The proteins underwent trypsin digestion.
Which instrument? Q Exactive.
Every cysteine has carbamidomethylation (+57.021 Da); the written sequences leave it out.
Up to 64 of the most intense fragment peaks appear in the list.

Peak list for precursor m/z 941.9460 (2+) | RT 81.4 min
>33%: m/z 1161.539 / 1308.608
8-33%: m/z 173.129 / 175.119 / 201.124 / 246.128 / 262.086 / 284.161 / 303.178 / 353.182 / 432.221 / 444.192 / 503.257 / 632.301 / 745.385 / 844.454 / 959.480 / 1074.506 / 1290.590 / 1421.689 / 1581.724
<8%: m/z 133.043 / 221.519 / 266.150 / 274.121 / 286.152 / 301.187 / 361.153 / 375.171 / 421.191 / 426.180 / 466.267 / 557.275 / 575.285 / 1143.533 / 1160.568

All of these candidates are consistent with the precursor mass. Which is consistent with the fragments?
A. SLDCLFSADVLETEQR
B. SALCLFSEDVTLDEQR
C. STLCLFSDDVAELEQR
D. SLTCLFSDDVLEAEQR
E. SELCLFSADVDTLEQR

It's D: SLTCLFSDDVLEAEQR.

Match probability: 0.99
Fragment matches: 133.043 (immonium C(cam)); 173.129 (a2); 175.119 (y1); 201.124 (b2); 246.128 (internal CL-CO); 262.086 (internal TC); 274.121 (internal CL); 284.161 (b3-H2O); 286.152 (y2-NH3); 303.178 (y2); 375.171 (internal LTC); 421.191 (internal CLF); 432.221 (y3); 444.192 (b4-H2O); 503.257 (y4); 557.275 (b5-H2O); 575.285 (b5); 632.301 (y5); 745.385 (y6); 844.454 (y7); 959.480 (y8); 1074.506 (y9); 1143.533 (y10-H2O); 1161.539 (y10); 1290.590 (y11-H2O); 1308.608 (y11); 1421.689 (y12); 1581.724 (y13)